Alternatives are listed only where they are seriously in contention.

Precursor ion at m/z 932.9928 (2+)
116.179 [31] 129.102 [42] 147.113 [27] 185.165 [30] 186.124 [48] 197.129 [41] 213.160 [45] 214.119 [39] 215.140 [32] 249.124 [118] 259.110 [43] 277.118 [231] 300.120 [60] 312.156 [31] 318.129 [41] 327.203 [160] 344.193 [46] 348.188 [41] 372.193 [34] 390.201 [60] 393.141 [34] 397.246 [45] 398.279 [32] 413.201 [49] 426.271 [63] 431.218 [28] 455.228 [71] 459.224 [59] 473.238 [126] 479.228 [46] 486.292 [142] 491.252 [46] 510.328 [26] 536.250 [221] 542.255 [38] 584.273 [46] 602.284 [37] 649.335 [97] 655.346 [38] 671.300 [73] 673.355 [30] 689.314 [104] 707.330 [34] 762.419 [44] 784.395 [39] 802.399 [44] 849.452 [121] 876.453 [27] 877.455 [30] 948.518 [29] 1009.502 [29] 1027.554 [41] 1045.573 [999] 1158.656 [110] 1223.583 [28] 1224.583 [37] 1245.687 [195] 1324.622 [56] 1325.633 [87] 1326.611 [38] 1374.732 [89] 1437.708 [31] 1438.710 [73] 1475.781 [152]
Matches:
  EFITESLPVSLIGMNSK, 0.99
Mods: none | Molecular formula: C83H137N19O27S | Bonds covered: 14 of 16 | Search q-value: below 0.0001 | From protein: ribonucleoside-diphosphate reductase (Celly_1671, F0RAT9) | Position in protein: 238-254 | Precursor neutral mass: 1863.971 Da
Labelled peaks:
116.179 [31](unassigned) 129.102 [42](y_1-H2O) 147.113 [27](y_1) 185.165 [30](unassigned) 186.124 [48](unassigned) 197.129 [41](internal PV) 213.160 [45](unassigned) 214.119 [39](unassigned) 215.140 [32](internal IT) 249.124 [118](a_2) 259.110 [43](b_2-H2O) 277.118 [231](b_2) 300.120 [60](internal TES-H2O) 312.156 [31](unassigned) 318.129 [41](internal TES) 327.203 [160](unassigned) 344.193 [46](unassigned) 348.188 [41](y_3) 372.193 [34](b_3-H2O) 390.201 [60](b_3) 393.141 [34](unassigned) 397.246 [45](internal SLPV) 398.279 [32](unassigned) 413.201 [49](unassigned) 426.271 [63](unassigned) 431.218 [28](unassigned) 455.228 [71](unassigned) 459.224 [59](unassigned) 473.238 [126](b_4-H2O) 479.228 [46](y_4) 486.292 [142](unassigned) 491.252 [46](b_4) 510.328 [26](internal PVSLI) 536.250 [221](y_5) 542.255 [38](unassigned) 584.273 [46](unassigned) 602.284 [37](b_5-H2O) 649.335 [97](y_6) 655.346 [38](unassigned) 671.300 [73](unassigned) 673.355 [30](unassigned) 689.314 [104](b_6-H2O) 707.330 [34](b_6) 762.419 [44](y_7) 784.395 [39](unassigned) 802.399 [44](b_7-H2O) 849.452 [121](y_8) 876.453 [27](unassigned) 877.455 [30](unassigned) 948.518 [29](y_9) 1009.502 [29](unassigned) 1027.554 [41](y_10-H2O) 1045.573 [999](y_10) 1158.656 [110](y_11) 1223.583 [28](unassigned) 1224.583 [37](unassigned) 1245.687 [195](y_12) 1324.622 [56](unassigned) 1325.633 [87](unassigned) 1326.611 [38](unassigned) 1374.732 [89](y_13) 1437.708 [31](unassigned) 1438.710 [73](unassigned) 1475.781 [152](y_14)
Probable co-eluting peptide: LVNVLTNTMGDAFPELK (2+, m/z 931.49): b_2 213.160, b_3 327.203, b_4 426.271, y_4 486.292, y_8 876.453

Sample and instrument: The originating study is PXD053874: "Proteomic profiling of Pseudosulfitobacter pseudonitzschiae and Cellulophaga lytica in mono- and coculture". Organisms in this study: Cellulophaga lytica and Pseudosulfitobacter pseudonitzschiae. Recorded for this sample: material: cells from agar colonies; medium: RMAR agar (1.2% agar). enzyme=trypsin. Instrument and fragmentation method: Orbitrap Exploris 480, HCD.